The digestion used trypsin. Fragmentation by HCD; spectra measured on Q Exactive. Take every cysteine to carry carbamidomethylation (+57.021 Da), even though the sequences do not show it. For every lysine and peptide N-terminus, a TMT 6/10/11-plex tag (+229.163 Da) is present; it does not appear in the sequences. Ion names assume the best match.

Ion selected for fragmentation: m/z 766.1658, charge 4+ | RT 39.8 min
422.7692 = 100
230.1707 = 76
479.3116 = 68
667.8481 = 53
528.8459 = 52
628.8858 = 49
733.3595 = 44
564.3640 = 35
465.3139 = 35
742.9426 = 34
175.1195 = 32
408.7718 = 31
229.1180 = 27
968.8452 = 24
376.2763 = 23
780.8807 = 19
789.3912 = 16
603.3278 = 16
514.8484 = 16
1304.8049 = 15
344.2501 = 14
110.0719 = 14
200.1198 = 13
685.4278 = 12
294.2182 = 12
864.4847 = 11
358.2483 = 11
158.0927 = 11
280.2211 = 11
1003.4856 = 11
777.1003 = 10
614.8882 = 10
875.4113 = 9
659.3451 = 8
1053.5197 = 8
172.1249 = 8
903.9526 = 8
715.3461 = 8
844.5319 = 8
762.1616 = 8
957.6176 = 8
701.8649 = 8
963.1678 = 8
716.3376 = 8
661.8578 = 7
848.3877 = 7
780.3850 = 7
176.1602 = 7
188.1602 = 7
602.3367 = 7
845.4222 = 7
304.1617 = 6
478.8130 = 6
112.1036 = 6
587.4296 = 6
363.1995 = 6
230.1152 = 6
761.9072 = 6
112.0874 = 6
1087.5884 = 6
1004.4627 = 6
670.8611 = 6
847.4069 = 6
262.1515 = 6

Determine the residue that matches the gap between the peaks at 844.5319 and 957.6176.
The gap comes to 113.0857. The residue that fits is leucine or isoleucine (L/I), residue mass 113.0841.

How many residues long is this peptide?
The peptide is 20 residues long.

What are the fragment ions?
| m/z | ion |
|---|---|
| 112.09 | R-NH3 immonium |
| 158.09 | y1-NH3 |
| 175.12 | y1 |
| 229.12 | LD internal |
| 230.17 | tag ion |
| 262.15 | y2 |
| 294.22 | b1++ |
| 358.25 | b2++ |
| 363.20 | y3 |
| 422.77 | b3++ |
| 479.31 | b4++ |
| 528.85 | b5++ |
| 564.36 | b6++ |
| 587.43 | b1 |
| 602.34 | DEK internal |
| 603.33 | y8++ |
| 628.89 | b7++ |
| 667.85 | y9++ |
| 685.43 | b8++ |
| 715.35 | y6-H2O |
| 716.34 | y6-NH3 |
| 733.36 | y6 |
| 742.94 | b9++ |
| 761.91 | prec-NH3++++ |
| 762.16 | prec-NH3++++ 13C |
| 777.10 | b14+++ |
| 780.39 | y11-H2O++ |
| 780.88 | y11-NH3++ |
| 789.39 | y11++ |
| 844.53 | b3 |
| 848.39 | y7 |
| 864.48 | b11++ |
| 957.62 | b4 |
| 1003.49 | y15++ |

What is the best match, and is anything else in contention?
KQELVAELDQDEKDQQNTSR (0.99)

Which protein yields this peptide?
Mitogen-activated protein kinase kinase kinase 7 (Map3k7, Q62073), residues 520 to 539.

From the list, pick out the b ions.
b1, b2, b3, b4, b5, b6, b7, b8, b9, b11 and b14.